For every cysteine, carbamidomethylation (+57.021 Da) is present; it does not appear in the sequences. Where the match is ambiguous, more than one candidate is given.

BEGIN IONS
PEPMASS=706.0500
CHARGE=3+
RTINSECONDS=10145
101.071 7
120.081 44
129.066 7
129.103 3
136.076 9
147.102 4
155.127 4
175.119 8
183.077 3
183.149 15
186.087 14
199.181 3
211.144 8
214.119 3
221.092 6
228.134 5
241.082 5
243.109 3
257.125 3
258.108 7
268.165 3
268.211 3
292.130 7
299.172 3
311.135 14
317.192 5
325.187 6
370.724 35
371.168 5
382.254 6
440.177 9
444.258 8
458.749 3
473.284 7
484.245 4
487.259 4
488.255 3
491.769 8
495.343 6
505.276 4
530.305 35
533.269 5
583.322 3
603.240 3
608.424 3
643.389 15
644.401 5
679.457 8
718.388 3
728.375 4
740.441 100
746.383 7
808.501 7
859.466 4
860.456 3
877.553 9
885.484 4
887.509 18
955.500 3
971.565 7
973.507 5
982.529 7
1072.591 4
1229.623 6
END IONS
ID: YGAAGLGGVLGGAGQFPLGGVAAR
Probability correct: 99%
Modified residues: none; Formula: C95H150N28O27; Monoisotopic mass: 2115.1225 Da; Share of listed intensity explained: 74%; Taxon: Homo sapiens; Stretches of unproven order: Y1-G2, A4-L6, G7-V9, G14-Q15, G20-V21
Peak assignments: y1 (175.12); y3 (317.19); y5 (473.28); y6 (530.31); y7 (643.39); y8 (740.44); y8++ (370.72); y9 (887.51); y9++ (444.26); y11 (1072.59); b2 (221.09); b3 (292.13); b6 (533.27); b9 (746.38); b10 (859.47); b12 (973.51); b15 (1229.62); b9-H2O (728.38); b12-H2O (955.50); a6 (505.28); a9 (718.39); int GA (129.07); int PL-CO (183.15); int GQ (186.09); int PL (211.14); int GGV (214.12); int GLG (228.13); int GGAG (243.11); int AGQ (257.13); int PLG (268.17); int AGLG (299.17); int PLGG (325.19); imm(Q) (101.07); imm(F) (120.08); imm(Y) (136.08)

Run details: The sample was prepared from Homo sapiens. The sample: material: prostate tissue, FFPE radical prostatectomy; method: Super-SILAC spike-in standard, Q Exactive; extract: whole cell protein extract, FASP digest, SAX fractionation. Enzyme used for proteolysis: trypsin. Fragmentation technique: HCD.